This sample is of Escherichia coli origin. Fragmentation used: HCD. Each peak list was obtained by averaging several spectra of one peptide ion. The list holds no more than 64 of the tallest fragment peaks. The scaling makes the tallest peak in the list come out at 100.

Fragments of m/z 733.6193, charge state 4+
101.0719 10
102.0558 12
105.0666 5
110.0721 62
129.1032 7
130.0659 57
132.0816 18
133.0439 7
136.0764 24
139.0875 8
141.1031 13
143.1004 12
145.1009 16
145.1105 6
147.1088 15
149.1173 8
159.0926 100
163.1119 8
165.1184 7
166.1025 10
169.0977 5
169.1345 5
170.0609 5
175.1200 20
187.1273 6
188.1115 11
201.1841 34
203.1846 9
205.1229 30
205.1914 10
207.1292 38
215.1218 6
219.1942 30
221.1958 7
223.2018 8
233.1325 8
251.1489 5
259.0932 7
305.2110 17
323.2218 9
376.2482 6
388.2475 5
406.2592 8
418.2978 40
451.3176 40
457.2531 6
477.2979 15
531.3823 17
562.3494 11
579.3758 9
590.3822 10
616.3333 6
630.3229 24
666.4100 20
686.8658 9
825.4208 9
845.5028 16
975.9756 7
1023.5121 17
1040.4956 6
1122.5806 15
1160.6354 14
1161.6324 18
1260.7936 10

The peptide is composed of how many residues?
Peptide length = 19 residues.

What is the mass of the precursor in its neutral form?
Subtract 1.00728 from the m/z and multiply the result by 4: 2930.448 Da.

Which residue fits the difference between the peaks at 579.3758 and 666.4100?
Gap: 87.0342 | Match: serine (S) | Residue mass: 87.0320

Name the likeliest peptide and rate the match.
[+304.2054]-TAIC[+57.0215]GTDVHIYNWDEWSQK[+304.2054] (almost certain, 99%)

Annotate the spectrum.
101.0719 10 imm Q
102.0558 12 imm E
105.0666 5 n/a
110.0721 62 imm H
129.1032 7 n/a
130.0659 57 n/a
132.0816 18 n/a
133.0439 7 imm C(cam)
136.0764 24 imm Y
139.0875 8 n/a
141.1031 13 n/a
143.1004 12 n/a
145.1009 16 n/a
145.1105 6 n/a
147.1088 15 n/a
149.1173 8 n/a
159.0926 100 imm W
163.1119 8 n/a
165.1184 7 n/a
166.1025 10 n/a
169.0977 5 n/a
169.1345 5 n/a
170.0609 5 n/a
175.1200 20 n/a
187.1273 6 n/a
188.1115 11 n/a
201.1841 34 n/a
203.1846 9 n/a
205.1229 30 n/a
205.1914 10 n/a
207.1292 38 n/a
215.1218 6 n/a
219.1942 30 n/a
221.1958 7 n/a
223.2018 8 n/a
233.1325 8 n/a
251.1489 5 n/a
259.0932 7 n/a
305.2110 17 whole tag
323.2218 9 n/a
376.2482 6 n/a
388.2475 5 n/a
406.2592 8 b1
418.2978 40 n/a
451.3176 40 y1
457.2531 6 n/a
477.2979 15 b2
531.3823 17 n/a
562.3494 11 y2-NH3
579.3758 9 y2
590.3822 10 b3
616.3333 6 n/a
630.3229 24 b9^2
666.4100 20 y3
686.8658 9 b10^2
825.4208 9 b12^2
845.5028 16 n/a
975.9756 7 b14^2
1023.5121 17 b7
1040.4956 6 b15^2
1122.5806 15 b8
1160.6354 14 n/a
1161.6324 18 n/a
1260.7936 10 n/a

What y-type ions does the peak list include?
y1, y2 and y3.

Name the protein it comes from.
L-threonine 3-dehydrogenase (tdh, P07913), residues 35 to 53.

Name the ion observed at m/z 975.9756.
The ion b14^2 gives the peak at m/z 975.9756; it corresponds to the first 14 residues (TAICGTDVHIYNWD), charge 2+.